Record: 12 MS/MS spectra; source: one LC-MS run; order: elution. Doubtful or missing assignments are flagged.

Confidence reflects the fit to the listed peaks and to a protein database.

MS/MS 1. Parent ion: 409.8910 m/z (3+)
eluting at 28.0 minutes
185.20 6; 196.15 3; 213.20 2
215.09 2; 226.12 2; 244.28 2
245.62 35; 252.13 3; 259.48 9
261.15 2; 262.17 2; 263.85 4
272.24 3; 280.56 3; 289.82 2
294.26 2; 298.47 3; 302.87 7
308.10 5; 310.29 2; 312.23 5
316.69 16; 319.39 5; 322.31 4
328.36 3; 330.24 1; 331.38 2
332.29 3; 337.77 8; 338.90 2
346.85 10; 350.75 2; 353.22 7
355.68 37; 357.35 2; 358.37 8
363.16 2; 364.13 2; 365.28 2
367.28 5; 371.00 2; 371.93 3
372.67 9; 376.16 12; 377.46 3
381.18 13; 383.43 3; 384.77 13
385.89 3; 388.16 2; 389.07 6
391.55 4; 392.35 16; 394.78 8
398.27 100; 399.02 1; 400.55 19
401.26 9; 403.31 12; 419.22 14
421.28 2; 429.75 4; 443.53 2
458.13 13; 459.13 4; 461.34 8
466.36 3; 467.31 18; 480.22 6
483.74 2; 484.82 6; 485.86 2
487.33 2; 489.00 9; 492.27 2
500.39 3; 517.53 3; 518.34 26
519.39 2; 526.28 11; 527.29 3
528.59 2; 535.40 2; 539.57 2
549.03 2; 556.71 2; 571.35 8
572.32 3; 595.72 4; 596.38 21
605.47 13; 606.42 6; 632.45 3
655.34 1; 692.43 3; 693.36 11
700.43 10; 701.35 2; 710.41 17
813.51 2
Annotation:
y2+ +PK(+8.01) 252.13
y3+ +T 353.22
y4+ +N 467.31
y5+ +E 596.38
y6+ +N 710.41
y6++ 355.68
b3+ +AHL 322.31
b4+ +P 419.22
b5+ +V 518.34
b6+ +N 632.45
b6++ 316.69
b7++ +E 381.18
b9++ +NT 489.00
y6-NH3+ 693.36
y6-H2O++ 346.85
b4-H2O+ 401.26
a3+ 294.26
b5+ isotope 519.39
Likeliest peptide: AHLPVNENTPK(+8.01), 0.99
Chemical formula: C47[13C]6H86N14[15N]2O17
Bond coverage: 7 of 10
Precursor neutral mass: 1226.651 Da

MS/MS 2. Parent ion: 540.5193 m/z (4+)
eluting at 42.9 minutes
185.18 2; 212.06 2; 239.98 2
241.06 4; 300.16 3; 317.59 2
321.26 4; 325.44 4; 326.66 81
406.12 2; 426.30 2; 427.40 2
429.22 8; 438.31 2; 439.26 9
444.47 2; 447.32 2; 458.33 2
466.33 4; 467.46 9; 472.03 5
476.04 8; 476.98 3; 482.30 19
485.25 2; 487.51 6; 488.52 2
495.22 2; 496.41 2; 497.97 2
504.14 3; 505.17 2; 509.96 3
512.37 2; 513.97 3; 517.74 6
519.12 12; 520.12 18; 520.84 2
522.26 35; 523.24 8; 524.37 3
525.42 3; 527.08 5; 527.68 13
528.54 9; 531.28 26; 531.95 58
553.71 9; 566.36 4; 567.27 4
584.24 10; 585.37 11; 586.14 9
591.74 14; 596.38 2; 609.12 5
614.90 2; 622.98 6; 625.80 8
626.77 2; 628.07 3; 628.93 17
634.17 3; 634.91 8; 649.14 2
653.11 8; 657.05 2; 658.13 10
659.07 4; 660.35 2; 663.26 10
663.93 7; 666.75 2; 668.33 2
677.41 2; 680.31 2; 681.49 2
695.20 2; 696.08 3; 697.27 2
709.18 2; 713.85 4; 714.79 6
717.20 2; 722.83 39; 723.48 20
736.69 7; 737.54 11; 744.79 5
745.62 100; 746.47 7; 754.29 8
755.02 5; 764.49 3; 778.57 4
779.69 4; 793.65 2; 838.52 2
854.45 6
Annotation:
y2+ +DR(+10.01) 300.16
y3+ +E 429.22
y5++ +SK(+8.01) 326.66
y7+ +SD 854.45
y11+++ 439.26
y12++ +E 722.83
y12+++ 482.30
y13+++ +I 520.12
y14+++ +T 553.71
y15+++ +N 591.74
y16+++ +E 634.91
b5-H2O+ 584.24
b13-H2O++ 745.62
Likeliest peptide: QEENTIEVVR(+10.01)PSDSK(+8.01)EDR(+10.01), 0.99
Chemical formula: C68[13C]18H143N17[15N]10O36
Bond coverage: 10 of 17
Precursor neutral mass: 2158.048 Da

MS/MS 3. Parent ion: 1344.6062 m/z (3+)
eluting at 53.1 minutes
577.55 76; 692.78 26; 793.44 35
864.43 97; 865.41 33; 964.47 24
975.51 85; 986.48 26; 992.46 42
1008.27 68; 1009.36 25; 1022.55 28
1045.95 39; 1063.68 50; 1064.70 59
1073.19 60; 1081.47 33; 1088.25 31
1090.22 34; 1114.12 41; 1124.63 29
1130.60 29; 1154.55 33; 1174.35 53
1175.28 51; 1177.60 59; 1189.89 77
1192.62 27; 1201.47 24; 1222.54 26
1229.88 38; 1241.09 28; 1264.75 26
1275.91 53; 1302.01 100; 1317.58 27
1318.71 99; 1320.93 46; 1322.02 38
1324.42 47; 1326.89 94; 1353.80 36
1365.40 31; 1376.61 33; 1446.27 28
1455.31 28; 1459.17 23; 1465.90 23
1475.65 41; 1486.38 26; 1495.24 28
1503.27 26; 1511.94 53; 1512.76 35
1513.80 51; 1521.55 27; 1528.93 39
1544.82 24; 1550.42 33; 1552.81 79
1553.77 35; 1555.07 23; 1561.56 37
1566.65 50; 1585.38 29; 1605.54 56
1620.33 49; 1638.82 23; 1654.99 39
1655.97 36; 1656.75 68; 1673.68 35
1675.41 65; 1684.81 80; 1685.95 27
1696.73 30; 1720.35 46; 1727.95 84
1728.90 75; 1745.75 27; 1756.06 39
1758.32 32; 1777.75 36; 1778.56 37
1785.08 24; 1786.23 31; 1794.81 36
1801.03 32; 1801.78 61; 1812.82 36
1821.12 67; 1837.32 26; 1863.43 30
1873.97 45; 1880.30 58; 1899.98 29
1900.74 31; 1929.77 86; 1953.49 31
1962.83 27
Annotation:
y5+ 577.55
y7+ +TD 793.44
y8+ +A 864.43
y9+ +Q 992.46
y10+ +A 1063.68
y11+ +N 1177.60
y12+ +S 1264.75
y14+ +NS 1465.90
y15+ +S 1552.81
y17+ +FT 1801.03
y21++ 1130.60
y22++ +S 1174.35
y25++ +N(+0.98)AT 1317.58
y28++ +TSS 1455.31
y30++ +VN 1561.56
y31++ +S 1605.54
y35++ 1786.23
y37++ +ST 1880.30
b16+ 1513.80
b22++ 1073.19
b33++ 1620.33
b39++ 1929.77
y28-H2O++ 1446.27
y29-H2O++ 1503.27
y38-H2O++ 1899.98
y8+ isotope 865.41
y15+ isotope 1553.77
Likeliest peptide: KSGSTGFGTSVNTSSN(+0.98)ATSKDESFTSNSSNAQATDSVSER, 0.40; or KSGSTGFGTSVNTSSNATSKDESFTSNSSNAQATDSVSER picked at isotope +1, 0.15; or KSGSTGFGTSVNTSSNATSKDESFTSN(+0.98)SSNAQATDSVSER, 0.10; or KSGSTGFGTSVN(+0.98)TSSNATSKDESFTSNSSNAQATDSVSER, 0.10; or something unlisted, 0.25
Precursor neutral mass: 4030.797 Da

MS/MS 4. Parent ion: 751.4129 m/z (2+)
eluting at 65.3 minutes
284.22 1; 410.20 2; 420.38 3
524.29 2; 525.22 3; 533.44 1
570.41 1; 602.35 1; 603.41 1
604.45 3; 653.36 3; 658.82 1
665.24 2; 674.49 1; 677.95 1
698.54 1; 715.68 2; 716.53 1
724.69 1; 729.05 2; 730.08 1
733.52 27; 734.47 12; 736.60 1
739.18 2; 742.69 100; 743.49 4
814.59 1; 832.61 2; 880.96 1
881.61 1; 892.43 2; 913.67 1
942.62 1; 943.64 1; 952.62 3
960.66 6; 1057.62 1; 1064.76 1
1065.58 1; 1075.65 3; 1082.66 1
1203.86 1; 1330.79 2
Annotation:
y2+ +EK(+8.01) 284.22
y3+ +K(+8.01) 420.38
y4+ +L 533.44
y5+ +A 604.45
y6+ +E 733.52
y8+ +QV 960.66
y9+ +D 1075.65
b10+ 1082.66
y6-H2O+ 715.68
b5-NH3+ 525.22
b6-NH3+ 653.36
b9-NH3+ 952.62
b12-NH3+ 1330.79
precursor-H2O++ 742.69
y6+ isotope 734.47
Likeliest peptide: QGLQDQVEALK(+8.01)EK(+8.01), 0.99
Chemical formula: C51[13C]12H108N14[15N]4O23
Bond coverage: 7 of 12
Precursor neutral mass: 1500.811 Da

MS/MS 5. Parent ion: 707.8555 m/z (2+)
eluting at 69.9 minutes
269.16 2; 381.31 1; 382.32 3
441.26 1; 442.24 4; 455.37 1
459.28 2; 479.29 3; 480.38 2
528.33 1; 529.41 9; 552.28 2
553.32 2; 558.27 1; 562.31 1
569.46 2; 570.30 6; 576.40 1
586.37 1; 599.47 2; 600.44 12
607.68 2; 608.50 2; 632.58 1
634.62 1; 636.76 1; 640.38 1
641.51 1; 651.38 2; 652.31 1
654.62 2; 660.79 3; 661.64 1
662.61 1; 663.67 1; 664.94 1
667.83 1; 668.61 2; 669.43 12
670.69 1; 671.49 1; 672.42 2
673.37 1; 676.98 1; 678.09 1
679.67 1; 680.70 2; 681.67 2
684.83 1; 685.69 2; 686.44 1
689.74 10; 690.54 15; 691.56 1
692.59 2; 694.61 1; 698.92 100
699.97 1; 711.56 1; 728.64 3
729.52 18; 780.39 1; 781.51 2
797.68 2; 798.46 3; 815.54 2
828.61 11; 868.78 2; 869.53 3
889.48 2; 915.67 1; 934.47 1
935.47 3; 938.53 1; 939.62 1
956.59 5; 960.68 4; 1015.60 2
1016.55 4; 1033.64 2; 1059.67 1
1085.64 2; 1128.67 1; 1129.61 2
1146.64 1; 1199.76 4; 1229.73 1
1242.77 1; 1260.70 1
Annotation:
y3+ +LNK(+8.01) 382.32
y4+ +F 529.41
y5+ +A 600.44
y6+ +E 729.52
y7+ +V 828.61
y8+ +Q 956.59
y10+ +NE 1199.76
b4-NH3+ 442.24
b5-NH3+ 570.30
b6-NH3+ 669.43
b7-NH3+ 798.46
b8-NH3+ 869.53
b9-NH3+ 1016.55
b10-NH3+ 1129.61
precursor-H2O++ 698.92
Likeliest peptide: QSNEQVEAFLNK(+8.01), 0.99
Chemical formula: C54[13C]6H95N15[15N]2O22
Bond coverage: 7 of 11
Precursor neutral mass: 1413.696 Da

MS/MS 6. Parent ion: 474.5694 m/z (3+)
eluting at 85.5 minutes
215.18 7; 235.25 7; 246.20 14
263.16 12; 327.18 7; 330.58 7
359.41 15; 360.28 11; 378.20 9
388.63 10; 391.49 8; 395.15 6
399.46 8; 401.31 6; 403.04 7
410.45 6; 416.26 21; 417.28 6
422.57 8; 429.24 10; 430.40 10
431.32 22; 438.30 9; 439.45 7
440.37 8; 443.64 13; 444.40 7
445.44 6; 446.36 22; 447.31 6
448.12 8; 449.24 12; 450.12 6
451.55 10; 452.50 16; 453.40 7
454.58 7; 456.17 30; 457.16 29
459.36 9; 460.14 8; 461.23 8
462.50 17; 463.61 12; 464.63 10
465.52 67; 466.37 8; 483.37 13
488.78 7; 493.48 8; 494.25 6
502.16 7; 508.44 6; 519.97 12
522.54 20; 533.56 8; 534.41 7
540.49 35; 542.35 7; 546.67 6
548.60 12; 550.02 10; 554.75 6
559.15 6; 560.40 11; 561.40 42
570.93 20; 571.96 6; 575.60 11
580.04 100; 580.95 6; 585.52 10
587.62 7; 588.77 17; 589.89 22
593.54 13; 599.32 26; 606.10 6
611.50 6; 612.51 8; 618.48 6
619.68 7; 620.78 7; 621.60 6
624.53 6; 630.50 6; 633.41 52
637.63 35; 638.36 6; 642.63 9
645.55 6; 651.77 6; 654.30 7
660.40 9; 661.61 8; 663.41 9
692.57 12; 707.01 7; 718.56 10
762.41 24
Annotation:
y4+ 446.36
y5+ +D 561.40
y6+ +V 660.40
y12++ 637.63
b6+ 663.41
b7+ +V 762.41
b8++ +V 431.32
y4+ isotope 447.31
Likeliest peptide: FTGEVEVVDGGFR(+10.01), 0.90
Chemical formula: C57[13C]6H94N12[15N]4O21
Bond coverage: 5 of 12
Precursor neutral mass: 1420.686 Da

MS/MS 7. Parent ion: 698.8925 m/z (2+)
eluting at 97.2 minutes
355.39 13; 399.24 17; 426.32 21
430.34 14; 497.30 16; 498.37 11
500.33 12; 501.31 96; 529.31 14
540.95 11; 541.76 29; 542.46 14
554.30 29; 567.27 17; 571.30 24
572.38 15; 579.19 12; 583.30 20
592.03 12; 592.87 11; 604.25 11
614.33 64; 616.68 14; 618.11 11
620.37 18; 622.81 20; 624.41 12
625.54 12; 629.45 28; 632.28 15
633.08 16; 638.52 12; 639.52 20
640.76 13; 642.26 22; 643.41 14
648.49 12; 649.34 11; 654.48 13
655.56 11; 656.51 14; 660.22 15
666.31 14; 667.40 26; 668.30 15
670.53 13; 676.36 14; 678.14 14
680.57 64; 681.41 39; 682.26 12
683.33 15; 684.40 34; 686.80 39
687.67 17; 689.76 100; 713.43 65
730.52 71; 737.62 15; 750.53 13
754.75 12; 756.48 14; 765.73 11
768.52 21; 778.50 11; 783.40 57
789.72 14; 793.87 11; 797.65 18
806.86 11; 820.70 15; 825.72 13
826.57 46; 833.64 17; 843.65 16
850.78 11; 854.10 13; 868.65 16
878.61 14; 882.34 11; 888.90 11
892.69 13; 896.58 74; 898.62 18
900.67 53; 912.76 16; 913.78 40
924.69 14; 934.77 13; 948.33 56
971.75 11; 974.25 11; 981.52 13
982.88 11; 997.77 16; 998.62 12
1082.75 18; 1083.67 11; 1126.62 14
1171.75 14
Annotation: nothing assigned
Likeliest peptide: unidentified
Precursor neutral mass: 1395.770 Da

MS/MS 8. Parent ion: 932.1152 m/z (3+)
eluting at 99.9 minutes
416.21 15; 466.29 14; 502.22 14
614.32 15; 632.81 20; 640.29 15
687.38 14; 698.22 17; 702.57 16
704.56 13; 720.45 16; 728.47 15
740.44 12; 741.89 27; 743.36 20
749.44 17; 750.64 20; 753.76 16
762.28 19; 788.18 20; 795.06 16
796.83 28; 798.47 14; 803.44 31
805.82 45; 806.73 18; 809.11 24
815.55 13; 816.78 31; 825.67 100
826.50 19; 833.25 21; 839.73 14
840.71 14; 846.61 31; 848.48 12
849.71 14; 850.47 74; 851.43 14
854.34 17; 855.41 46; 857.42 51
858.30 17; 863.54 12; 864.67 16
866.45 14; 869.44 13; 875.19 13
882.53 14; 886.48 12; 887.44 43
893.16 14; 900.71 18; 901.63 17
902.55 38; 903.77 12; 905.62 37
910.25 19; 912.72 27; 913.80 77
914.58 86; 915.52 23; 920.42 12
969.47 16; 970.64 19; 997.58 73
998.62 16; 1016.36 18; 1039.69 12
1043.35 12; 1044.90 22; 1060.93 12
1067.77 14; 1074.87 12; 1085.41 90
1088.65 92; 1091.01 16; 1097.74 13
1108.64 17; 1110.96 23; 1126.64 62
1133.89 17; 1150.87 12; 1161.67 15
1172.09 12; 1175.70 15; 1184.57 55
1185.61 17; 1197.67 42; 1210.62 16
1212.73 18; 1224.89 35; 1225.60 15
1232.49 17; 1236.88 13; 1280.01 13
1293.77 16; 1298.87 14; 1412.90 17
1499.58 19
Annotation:
y5+ 614.32
y6+ +E 743.36
y7+ +N 857.42
y8+ +I 970.64
y9+ +D 1085.41
y10+ +V 1184.57
y20++ 1161.67
y21++ +Q 1225.60
b14++ 805.82
b15++ +V 855.41
b17++ +DI 969.47
b19++ +NE 1091.01
b20++ +A 1126.64
b6-H2O+ 687.38
b15-H2O++ 846.61
y7+ isotope 858.30
y10+ isotope 1185.61
Likeliest peptide: SEQQTMSELK(+8.01)QQALVDINEANDER(+10.01), 0.99
Chemical formula: C100[13C]12H186N28[15N]6O46S
Bond coverage: 9 of 23
Precursor neutral mass: 2793.324 Da

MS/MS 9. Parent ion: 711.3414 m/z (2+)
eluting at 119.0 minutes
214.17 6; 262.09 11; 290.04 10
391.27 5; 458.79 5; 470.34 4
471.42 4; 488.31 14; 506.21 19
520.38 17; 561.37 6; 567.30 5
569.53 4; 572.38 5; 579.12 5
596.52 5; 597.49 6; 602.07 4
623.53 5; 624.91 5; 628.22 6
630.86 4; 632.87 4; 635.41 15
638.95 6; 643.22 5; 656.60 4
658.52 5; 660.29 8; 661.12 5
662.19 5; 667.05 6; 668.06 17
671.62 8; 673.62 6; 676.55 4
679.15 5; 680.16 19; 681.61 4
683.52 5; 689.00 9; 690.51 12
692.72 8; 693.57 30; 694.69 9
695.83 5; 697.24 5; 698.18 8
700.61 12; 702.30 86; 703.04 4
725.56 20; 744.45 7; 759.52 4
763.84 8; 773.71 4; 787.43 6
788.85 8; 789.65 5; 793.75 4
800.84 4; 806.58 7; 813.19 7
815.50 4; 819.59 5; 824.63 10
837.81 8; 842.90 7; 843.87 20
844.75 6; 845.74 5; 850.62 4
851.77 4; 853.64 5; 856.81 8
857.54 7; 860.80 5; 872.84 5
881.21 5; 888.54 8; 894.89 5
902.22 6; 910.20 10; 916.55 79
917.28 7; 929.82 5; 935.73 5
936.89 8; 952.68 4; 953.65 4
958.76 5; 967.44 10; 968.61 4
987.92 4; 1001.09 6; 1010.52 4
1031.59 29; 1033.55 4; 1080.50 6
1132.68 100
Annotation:
y4+ 520.38
y5+ +D 635.41
y7+ +IA 819.59
y8+ +P 916.55
y9+ +D 1031.59
y10+ +T 1132.68
b2+ +(+57.02)-TM 290.04
b3+ +T 391.27
b4+ +D 506.21
b7+ +PIA 787.43
b9+ +DM 1033.55
b4-H2O+ 488.31
a2+ 262.09
precursor-H2O++ 702.30
Likeliest peptide: (+57.02)-TMTDPIADMLTR, 0.60; or TM(+57.02)TDPIADMLTR, 0.05; or something unlisted, 0.35
These differ only in where the modification sits.
Precursor neutral mass: 1420.668 Da

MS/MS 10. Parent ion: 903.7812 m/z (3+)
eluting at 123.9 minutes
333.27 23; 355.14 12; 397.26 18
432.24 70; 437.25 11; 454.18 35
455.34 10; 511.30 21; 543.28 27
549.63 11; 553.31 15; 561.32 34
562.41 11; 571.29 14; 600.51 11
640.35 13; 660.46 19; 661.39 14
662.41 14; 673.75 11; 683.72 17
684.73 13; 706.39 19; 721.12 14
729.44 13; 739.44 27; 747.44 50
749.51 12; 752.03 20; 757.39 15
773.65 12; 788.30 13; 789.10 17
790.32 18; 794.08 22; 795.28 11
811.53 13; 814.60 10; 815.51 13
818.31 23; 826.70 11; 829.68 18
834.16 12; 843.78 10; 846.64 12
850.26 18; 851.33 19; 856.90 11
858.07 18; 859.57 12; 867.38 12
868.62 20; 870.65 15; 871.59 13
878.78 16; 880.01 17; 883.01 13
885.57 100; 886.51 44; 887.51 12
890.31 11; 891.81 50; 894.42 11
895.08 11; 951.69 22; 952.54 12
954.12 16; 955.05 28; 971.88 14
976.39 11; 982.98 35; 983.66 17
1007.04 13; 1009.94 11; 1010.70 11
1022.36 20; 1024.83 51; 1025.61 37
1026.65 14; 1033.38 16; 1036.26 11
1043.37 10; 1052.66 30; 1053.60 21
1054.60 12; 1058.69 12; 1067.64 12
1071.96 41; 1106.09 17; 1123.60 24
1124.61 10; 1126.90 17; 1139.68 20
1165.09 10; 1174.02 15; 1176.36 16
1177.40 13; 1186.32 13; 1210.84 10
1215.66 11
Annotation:
y6+ 749.51
y8+ +TT 951.69
y9+ +T 1052.66
y12++ +LQ(+0.98)A 683.72
y15++ +EFG 850.26
y16++ +G 878.78
b7+ 706.39
b14++ 729.44
b15++ +Q(+0.98) 794.08
b16++ +A 829.68
b17++ +T 880.01
b20++ +TTS 1024.83
y10+ or b11-NH3+ 1123.60
y8+ isotope 952.54
y9+ isotope 1053.60
Likeliest peptide: SKGGNYVTFGEFGLQ(+0.98)ATTTSWITSR, 0.35; or SKGGN(+0.98)YVTFGEFGLQATTTSWITSR, 0.25; or SKGGNYVTFGEFGLQATTTSWITSR picked at isotope +1, 0.05; or something unlisted, 0.35
Precursor neutral mass: 2708.322 Da

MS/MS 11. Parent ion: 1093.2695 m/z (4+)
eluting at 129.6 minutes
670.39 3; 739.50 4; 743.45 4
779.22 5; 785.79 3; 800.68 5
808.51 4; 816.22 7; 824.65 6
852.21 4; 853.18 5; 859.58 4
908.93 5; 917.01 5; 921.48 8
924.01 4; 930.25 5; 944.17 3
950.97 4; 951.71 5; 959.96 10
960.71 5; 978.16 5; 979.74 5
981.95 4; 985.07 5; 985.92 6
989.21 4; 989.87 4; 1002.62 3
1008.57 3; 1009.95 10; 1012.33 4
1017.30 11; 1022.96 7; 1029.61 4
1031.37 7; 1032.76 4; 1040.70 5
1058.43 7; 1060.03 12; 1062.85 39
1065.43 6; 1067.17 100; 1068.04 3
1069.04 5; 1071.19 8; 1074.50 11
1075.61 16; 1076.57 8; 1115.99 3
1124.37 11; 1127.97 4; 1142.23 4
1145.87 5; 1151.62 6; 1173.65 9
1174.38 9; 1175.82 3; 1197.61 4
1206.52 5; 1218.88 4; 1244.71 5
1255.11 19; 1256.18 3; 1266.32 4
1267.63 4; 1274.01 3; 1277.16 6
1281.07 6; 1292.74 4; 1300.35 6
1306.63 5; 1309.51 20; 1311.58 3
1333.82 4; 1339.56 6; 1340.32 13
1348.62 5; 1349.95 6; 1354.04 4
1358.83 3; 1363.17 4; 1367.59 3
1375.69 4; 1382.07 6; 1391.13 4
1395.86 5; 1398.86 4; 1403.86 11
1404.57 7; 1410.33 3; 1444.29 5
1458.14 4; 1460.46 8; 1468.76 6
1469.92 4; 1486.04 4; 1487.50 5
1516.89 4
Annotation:
y24+++ 959.96
b18++ 1009.95
b19++ +D 1067.17
b20++ +N 1124.37
b21++ +T 1174.38
b30+++ 1173.65
Likeliest peptide: AHGRQQDELQDITLLGNQDNTYNFDYRPDVLESFDNK picked at isotope +1, 0.55; or something unlisted, 0.45
Precursor neutral mass: 4369.049 Da (M+1 peak)

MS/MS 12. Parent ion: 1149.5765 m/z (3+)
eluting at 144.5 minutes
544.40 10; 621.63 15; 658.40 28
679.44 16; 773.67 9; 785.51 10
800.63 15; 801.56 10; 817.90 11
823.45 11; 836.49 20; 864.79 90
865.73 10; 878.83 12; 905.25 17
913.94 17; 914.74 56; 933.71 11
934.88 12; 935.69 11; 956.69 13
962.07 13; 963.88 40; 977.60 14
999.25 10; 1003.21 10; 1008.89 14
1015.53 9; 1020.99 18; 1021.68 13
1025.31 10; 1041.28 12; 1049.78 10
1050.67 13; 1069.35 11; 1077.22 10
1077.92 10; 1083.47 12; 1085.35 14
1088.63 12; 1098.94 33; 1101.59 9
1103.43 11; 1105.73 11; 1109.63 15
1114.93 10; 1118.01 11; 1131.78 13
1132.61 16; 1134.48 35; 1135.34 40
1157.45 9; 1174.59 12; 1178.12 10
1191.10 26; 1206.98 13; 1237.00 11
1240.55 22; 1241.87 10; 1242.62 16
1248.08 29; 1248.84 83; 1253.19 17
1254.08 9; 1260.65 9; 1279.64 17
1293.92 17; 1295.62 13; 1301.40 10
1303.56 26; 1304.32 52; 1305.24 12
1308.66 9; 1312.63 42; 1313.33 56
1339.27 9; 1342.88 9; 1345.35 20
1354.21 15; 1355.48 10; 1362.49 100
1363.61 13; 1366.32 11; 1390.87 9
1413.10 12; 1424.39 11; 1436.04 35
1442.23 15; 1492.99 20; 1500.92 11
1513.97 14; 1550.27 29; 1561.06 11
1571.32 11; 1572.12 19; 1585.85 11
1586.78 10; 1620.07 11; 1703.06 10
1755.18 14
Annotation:
y5+ 544.40
y6+ +N 658.40
y9+ +HLI 1021.68
y11+ +GY 1241.87
y15++ 836.49
y16++ +G 864.79
y17++ +V 914.74
y18++ +V 963.88
y21++ +NNL 1134.48
y22++ +L 1191.10
y23++ +D 1248.84
y24++ +Q 1312.63
y25++ +V 1362.49
y26++ +F 1436.04
y29++ +ADN 1585.85
b7+ 823.45
b20++ 1103.43
y27++ or b27-H2O++ 1492.99
Likeliest peptide: IYADNFVQDLNNLVVGAN(+0.98)EDGYHLINVNVGR, 0.55; or IYADNFVQDLNNLVVGANEDGYHLIN(+0.98)VNVGR, 0.10; or something unlisted, 0.35
These differ only in where the modification sits.
Precursor neutral mass: 3445.708 Da

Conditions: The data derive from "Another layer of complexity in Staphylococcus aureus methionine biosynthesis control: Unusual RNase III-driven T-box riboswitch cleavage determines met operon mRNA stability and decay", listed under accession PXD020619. Source species: Staphylococcus aureus subsp. aureus str. Newman. Digestion: trypsin. Fragmentation type: CID. Fragment masses are of low resolution, good to about 0.5 m/z.